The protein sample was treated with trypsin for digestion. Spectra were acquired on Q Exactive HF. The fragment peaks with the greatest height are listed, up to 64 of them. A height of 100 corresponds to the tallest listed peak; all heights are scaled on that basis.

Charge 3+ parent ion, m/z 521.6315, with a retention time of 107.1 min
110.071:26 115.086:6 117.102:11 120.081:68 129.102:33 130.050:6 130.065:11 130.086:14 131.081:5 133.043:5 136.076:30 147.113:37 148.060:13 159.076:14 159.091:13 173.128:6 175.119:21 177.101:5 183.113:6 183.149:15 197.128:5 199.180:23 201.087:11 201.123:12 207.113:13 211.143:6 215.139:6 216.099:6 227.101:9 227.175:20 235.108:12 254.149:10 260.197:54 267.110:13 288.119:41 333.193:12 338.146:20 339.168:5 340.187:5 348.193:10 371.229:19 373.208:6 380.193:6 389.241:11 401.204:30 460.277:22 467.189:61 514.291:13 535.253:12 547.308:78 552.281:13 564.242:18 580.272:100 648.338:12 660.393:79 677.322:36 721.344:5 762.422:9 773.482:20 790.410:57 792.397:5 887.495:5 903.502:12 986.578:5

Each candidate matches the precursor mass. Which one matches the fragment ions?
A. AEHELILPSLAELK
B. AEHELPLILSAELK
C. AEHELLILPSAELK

B, i.e. AEHELPLILSAELK. Matches among the b and y ions: 10 for A, 15 for B and 9 for C.

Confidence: almost certain
Fragment annotation:
147.113 → y1
260.197 → y2
389.241 → y3
460.277 → y4
547.308 → y5
660.393 → y6
773.482 → y7
201.087 → b2
338.146 → b3
467.189 → b4
580.272 → b5
677.322 → b6
339.168 → b6²⁺
790.410 → b7
903.502 → b8
129.102 → y1-H2O
130.086 → y1-NH3
371.229 → y3-H2O
552.281 → a5
131.081 → SA-CO internal
159.076 → SA internal
173.128 → LS-CO internal
183.113 → LS-H2O internal
183.149 → LP-CO internal
199.180 → LI-CO internal
201.123 → LS internal
211.143 → LP internal
227.175 → LI internal
267.110 → EH internal
288.119 → SAE internal
340.187 → ELP internal
380.193 → HEL internal
401.204 → LSAE internal
110.071 → imm. H